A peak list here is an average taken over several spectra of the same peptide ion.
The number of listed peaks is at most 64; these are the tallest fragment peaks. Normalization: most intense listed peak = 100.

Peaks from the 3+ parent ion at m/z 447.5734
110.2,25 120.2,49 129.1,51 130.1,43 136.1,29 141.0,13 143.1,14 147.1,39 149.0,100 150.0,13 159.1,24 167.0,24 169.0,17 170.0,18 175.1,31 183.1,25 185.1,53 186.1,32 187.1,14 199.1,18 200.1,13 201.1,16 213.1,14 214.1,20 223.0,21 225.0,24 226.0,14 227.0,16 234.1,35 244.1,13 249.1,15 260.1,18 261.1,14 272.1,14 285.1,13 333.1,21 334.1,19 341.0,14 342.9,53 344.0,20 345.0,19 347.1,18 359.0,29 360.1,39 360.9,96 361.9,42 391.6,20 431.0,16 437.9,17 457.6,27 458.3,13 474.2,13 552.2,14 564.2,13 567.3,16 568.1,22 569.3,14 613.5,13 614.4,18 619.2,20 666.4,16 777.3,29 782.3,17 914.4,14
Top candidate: LVN[Deamidated]VHSVEDLSK, probability 0.99
Modified residues: deamidation on N3; Calculated mass: 1339.6983 Da; Intensity explained: 21%; Order not shown by the fragments: N3-V4, S6-D9
Ions assigned:
110.2: H immonium
129.1: y1-H2O
147.1: y1
185.1: a2
213.1: b2
234.1: y2
347.1: y3
457.6: y8^2+
564.2: b5
614.4: y11^2+
777.3: y7
914.4: y8

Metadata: This sample is of Zea mays origin. The peptide ions were fragmented by HCD. The fragment scans are low resolution (about ±0.5 m/z).